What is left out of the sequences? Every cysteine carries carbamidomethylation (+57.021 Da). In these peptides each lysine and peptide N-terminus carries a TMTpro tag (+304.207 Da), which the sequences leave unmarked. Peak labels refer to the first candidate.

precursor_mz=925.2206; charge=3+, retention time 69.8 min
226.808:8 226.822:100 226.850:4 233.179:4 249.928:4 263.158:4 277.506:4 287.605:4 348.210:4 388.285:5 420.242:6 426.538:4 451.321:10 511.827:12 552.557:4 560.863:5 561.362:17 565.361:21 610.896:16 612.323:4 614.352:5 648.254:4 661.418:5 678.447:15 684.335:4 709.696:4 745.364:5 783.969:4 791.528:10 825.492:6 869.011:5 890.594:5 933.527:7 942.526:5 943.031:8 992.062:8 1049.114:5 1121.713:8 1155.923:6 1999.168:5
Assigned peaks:
ion	m/z
y2	565.361
b5++	561.362
b6++	610.896
y3	678.447
b4++	511.827
y4	791.528
y1	451.321
b13++ isotope	943.031
b14++	992.062
b5	1121.713
b13-H2O++	933.527
b1	420.242
b11-H2O++	825.492
b7++	661.418
y5	890.594
b12-H2O++	869.011
b13++	942.526
b10++	783.969
Interpretation: DKAVVVTSGTTSEVLLNK, probability 99%
PTMs: only the fixed ones
Formula: C104[13C]21H216N24[15N]6O38
Bonds covered: 11 of 17
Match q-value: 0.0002
Measured neutral mass: 2772.640 Da
Order not fixed by the main ion series: K2-V4, S8-T10, T11-E13

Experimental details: Digestion protease: trypsin. Acquired on Orbitrap Fusion Lumos.